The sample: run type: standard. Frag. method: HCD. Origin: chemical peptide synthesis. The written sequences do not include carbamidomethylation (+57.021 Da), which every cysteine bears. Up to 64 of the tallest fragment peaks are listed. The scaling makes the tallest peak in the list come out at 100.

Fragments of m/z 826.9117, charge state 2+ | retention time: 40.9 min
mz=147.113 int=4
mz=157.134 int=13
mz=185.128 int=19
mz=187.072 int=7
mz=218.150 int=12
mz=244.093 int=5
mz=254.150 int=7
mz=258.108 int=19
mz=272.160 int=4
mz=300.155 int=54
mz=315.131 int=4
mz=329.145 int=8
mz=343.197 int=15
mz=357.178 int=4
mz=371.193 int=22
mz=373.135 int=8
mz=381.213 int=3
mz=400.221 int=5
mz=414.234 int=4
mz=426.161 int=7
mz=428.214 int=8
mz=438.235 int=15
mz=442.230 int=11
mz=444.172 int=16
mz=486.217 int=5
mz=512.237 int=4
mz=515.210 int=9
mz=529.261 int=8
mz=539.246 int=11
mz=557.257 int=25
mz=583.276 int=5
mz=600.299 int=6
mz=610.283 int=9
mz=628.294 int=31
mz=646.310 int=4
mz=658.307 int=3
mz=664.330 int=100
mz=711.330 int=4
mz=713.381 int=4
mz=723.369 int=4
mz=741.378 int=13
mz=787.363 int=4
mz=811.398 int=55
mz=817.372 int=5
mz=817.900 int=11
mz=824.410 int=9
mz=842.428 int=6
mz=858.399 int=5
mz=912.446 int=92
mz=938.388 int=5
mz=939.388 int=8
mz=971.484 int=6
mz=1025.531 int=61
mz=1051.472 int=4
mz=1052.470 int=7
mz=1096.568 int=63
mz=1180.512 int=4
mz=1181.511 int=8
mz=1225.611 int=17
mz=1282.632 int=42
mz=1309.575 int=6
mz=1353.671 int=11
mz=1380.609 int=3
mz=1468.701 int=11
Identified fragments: y1 = 147.113, y2 = 218.150, y3 = 381.213, y4 = 438.235, y6 = 664.330, y7 = 811.398, y8 = 912.446, y9 = 1025.531, y10 = 1096.568, y11 = 1225.611, y12 = 1282.632, y13 = 1353.671, y14 = 1468.701, b2 = 185.128, b3 = 300.155, b4 = 371.193, b5 = 428.214, b6 = 557.257, b7 = 628.294, b8 = 741.378, b9 = 842.428, b6-H2O = 539.246, b7-H2O = 610.283, b8-H2O = 723.369, b9-H2O = 824.410, b10-H2O = 971.484, a2 = 157.134, a3 = 272.160, a4 = 343.197, a5 = 400.221, a6 = 529.261, a7 = 600.299, a8 = 713.381, precursor-H2O++ = 817.900, internal-AD = 187.072, internal-DAG = 244.093, internal-ADA = 258.108, internal-ADAG = 315.131, internal-AGEA = 329.145, internal-DAGE = 373.135
Candidate peptides:
1. LADAGEALTFPEGYAK (99%)
Modifications: none; Elemental formula: C75H113N17O25; Calculated monoisotopic mass: 1651.8094 Da; Precursor neutral mass: 1651.809 Da; Order not fixed by the main ion series: L1-A2, P11-E12